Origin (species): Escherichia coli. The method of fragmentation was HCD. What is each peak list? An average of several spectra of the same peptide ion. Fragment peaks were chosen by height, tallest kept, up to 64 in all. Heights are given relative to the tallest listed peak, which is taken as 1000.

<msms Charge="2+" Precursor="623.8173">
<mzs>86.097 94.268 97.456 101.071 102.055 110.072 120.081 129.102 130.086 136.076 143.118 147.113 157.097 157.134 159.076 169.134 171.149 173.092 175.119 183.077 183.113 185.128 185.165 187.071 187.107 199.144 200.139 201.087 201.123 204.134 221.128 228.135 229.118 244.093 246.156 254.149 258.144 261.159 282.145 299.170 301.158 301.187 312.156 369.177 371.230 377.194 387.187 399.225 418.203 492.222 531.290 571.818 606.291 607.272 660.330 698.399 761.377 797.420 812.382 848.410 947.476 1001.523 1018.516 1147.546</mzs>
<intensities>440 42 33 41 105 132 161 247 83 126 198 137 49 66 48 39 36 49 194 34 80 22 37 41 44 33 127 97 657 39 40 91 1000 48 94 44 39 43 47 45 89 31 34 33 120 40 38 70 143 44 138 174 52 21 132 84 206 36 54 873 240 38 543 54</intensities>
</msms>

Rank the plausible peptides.
VQ[Deamidated]AVSTELGGER
Assignment confidence: 99%

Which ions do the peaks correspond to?
b2 = 229.118; y8 = 848.410; a2 = 201.123; y10 = 1018.516; imm(L/I) = 86.097; y9 = 947.476; y7 = 761.377; y1 = 175.119; y4 = 418.203; y5 = 531.290; y6 = 660.330; a4 = 371.230; imm(E) = 102.055; int(Q[Deamidated]A) = 201.087; int(LGG) = 228.135; b4 = 399.225; int(Q[Deamidated]A-CO) = 173.092; int(GGE) = 244.093; int(GE-CO) = 159.076; b3-H2O = 282.145; int(VS) = 187.107; int(GE) = 187.071; int(AVS) = 258.144; int(Q[Deamidated]AVS) = 387.187

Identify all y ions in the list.
y1, y4, y5, y6, y7, y8, y9 and y10.

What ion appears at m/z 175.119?
The peak at m/z 175.119 is y1: the last residue (R), charge 1+.

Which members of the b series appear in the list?
b2 and b4.

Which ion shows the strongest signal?
At m/z 229.118 the ion is b2, which denotes the first 2 residues (VQ), charge 1+.